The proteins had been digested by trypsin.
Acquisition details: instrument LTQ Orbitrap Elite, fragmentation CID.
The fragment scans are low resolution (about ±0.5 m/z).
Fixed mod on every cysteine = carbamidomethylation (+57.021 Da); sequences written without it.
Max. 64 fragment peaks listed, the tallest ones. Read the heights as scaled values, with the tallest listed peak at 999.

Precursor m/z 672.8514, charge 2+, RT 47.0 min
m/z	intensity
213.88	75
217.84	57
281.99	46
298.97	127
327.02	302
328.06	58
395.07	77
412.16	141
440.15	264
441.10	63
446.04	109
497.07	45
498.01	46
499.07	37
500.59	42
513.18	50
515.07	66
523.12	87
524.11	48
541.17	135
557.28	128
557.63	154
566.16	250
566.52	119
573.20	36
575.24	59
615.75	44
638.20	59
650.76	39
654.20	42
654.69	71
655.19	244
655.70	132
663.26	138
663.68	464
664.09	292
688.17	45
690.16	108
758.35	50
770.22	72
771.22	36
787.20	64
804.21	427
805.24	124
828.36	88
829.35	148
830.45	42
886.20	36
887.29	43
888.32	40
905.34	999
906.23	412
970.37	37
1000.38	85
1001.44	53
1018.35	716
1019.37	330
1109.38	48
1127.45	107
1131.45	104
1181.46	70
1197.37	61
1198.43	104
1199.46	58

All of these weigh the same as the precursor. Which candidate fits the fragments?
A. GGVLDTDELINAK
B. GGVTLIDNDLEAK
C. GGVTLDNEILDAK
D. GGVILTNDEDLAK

D
Matching b and y ions: 10 for A, 11 for B, 9 for C and 18 for D.

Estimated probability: 99%
Fragment annotation: b3 213.88 | a4 298.97 | b4 327.02 | a5 412.16 | b5 440.15 | b5 isotope 441.10 | y4 446.04 | a6 513.18 | b6-H2O 523.12 | b6 541.17 | y10-H2O 2+ or y5-H2O 557.28 | y10 2+ 566.16 | y5 575.24 | y11 2+ 615.75 | b7-NH3 638.20 | b7 655.19 | precursor-H2O 2+ 663.68 | y6 690.16 | b8 770.22 | b8 isotope 771.22 | y7-NH3 787.20 | y7 804.21 | y7 isotope 805.24 | y8-H2O 887.29 | y8 905.34 | y8 isotope 906.23 | y9-H2O 1000.38 | y9-H2O isotope 1001.44 | y9 1018.35 | y9 isotope 1019.37 | b11-H2O 1109.38 | b11 1127.45 | y10 1131.45 | b12-NH3 1181.46 | b12 1198.43 | b12 isotope 1199.46